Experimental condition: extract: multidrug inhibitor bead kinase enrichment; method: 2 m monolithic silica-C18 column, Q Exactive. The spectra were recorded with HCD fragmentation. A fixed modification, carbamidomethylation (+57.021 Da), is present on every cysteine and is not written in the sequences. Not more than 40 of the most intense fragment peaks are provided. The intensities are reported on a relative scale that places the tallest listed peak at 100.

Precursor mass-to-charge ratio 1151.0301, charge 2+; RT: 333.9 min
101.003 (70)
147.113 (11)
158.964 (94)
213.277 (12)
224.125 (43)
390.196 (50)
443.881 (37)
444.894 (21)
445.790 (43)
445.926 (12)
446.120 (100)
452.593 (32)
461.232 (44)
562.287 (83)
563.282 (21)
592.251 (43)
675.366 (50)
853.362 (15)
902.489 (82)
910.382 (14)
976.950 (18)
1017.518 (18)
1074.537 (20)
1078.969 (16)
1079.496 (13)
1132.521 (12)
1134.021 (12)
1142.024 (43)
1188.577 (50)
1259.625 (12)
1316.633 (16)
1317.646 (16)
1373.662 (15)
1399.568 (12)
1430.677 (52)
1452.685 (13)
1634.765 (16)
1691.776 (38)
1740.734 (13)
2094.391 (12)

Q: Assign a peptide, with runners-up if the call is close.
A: {"GSGFGGFGGFGGGAGGGDGGILTANEK": 0.99}

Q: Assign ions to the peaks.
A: 562.287 is y5; 902.489 is y9; 1430.677 is y17; 1188.577 is y13; 390.196 is y3; 675.366 is y6; 461.232 is y4; 1142.024 is precursor-H2O++; 592.251 is b7-H2O; 1691.776 is y20; 1074.537 is y11; 976.950 is y23++; 1017.518 is y10; 1317.646 is y15 M+1; 1634.765 is y19; 1316.633 is y15; 853.362 is b10-H2O; 1373.662 is y16; 910.382 is b11-H2O; 1399.568 is b18; 1259.625 is y14; 147.113 is y1

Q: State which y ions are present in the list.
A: y1, y3, y4, y5, y6, y9, y10, y11, y13, y14, y15, y16, y17, y19, y20 and y23.

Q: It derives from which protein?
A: Keratin, type I cytoskeletal 9 (KRT9, P35527), residues 128 to 154.

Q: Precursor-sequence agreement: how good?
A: m/z calculated: 1151.0302. Resulting error: -0.1 ppm.

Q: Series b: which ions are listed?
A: b18.